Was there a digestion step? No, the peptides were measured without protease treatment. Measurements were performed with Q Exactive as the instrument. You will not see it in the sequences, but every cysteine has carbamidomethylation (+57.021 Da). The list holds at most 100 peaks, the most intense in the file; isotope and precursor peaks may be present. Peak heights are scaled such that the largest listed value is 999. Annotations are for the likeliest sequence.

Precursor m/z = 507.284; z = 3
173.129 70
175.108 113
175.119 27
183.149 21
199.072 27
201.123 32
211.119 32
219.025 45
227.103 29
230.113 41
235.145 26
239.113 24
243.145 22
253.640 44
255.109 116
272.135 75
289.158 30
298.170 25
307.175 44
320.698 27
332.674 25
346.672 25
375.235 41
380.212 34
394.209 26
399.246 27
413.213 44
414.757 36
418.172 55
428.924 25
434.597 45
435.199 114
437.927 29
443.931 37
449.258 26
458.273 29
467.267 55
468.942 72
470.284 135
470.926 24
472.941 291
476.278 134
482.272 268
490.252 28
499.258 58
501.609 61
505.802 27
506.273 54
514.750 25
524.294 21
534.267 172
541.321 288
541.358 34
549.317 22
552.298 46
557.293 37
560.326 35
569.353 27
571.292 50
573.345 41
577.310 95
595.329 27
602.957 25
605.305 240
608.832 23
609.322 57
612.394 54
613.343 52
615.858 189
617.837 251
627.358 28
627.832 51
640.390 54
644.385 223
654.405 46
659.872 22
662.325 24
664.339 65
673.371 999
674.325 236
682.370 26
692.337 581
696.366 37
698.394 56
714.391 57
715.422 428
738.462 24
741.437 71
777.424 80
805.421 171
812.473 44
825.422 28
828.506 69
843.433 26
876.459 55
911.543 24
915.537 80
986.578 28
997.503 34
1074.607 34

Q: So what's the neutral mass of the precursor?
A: 1518.830 Da, i.e. (m/z − 1.00728) × 3.

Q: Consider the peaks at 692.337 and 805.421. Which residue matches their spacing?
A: The gap equals 113.084 and corresponds to leucine or isoleucine (L/I), which has a residue mass of 113.084.

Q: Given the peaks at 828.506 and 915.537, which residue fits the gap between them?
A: gap=87.031; residue=serine (S); residue mass=87.032

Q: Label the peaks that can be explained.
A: 175.108 = y2, 573.345 = y5, 644.385 = y6, 715.422 = y7, 828.506 = y8, 414.757 = y8^2, 915.537 = y9, 458.273 = y9^2, 986.578 = y10, 468.942 = y13^3, 272.135 = b2, 435.199 = b3, 534.267 = b4, 605.305 = b5, 692.337 = b6, 346.672 = b6^2, 805.421 = b7, 876.459 = b8, 552.298 = b10^2, 609.322 = b11^2, 673.371 = b12^2, 627.358 = y6-NH3, 698.394 = y7-NH3, 615.858 = y12-H2O^2, 255.109 = b2-NH3, 418.172 = b3-NH3, 674.325 = b6-H2O, 394.209 = b7-H2O^2, 714.391 = b13-NH3^2, 506.273 = a4, 577.310 = a5, 664.339 = a6, 777.424 = a7, 501.609 = prec-NH3^3, 173.129 = int SL-CO, 201.123 = int SL, 243.145 = int NK, 399.246 = int RNK, 470.284 = int ARNK

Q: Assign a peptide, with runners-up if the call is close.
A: DRYVASLAARNKVG (almost certain)